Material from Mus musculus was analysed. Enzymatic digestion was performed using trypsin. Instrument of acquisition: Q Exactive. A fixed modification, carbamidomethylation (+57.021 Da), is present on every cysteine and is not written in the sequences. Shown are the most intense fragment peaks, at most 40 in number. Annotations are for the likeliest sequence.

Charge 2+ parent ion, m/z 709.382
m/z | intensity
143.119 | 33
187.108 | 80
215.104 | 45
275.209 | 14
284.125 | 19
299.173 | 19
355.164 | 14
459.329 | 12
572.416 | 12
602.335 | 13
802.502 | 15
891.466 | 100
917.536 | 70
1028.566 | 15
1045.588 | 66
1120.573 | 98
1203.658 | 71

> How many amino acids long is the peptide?
13 residues.

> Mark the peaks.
{"a2": 187.11, "b2": 215.10, "y2": 275.21, "b3-H2O": 284.13, "b4-H2O": 355.16, "y4": 459.33, "y5": 572.42, "y11(2+)": 602.34, "y7": 802.50, "y8": 917.54, "y9-NH3": 1028.57, "y9": 1045.59, "y11": 1203.66}

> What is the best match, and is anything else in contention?
DVSAQDTELALKK, firm, 99%